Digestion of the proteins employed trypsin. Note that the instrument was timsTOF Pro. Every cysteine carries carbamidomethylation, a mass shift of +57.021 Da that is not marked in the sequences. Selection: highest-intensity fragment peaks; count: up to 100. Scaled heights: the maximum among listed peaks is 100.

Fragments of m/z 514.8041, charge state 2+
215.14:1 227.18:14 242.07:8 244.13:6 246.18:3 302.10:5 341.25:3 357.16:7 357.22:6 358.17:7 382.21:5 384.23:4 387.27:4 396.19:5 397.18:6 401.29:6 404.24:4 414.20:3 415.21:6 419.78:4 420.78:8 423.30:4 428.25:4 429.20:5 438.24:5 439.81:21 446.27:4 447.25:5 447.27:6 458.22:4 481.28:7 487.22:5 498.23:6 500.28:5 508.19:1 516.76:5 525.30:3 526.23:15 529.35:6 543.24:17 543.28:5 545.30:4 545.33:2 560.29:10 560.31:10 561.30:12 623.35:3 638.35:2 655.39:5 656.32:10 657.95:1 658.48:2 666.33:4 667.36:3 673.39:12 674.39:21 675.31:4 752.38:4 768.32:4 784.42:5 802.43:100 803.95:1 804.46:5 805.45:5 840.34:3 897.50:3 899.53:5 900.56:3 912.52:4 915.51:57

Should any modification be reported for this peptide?
No, there is none to report.

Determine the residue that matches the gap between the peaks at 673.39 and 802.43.
Here the gap is 129.04, a match for glutamate (E) with its residue mass of 129.04.

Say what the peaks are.
y4 at 446.27; y5 +N at 560.31; y6 +L at 673.39; y7 +E at 802.43; y8 +L at 915.51; b2 +IL at 227.18; y4-H2O at 428.25; y5-NH3 at 543.28; y6-H2O at 655.39; y7-H2O at 784.42; y8-H2O at 897.50; b7-NH3 at 752.38; internal-LNEG at 414.20

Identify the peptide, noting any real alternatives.
ILELNEGLK
Reliability: very high
Other contenders: none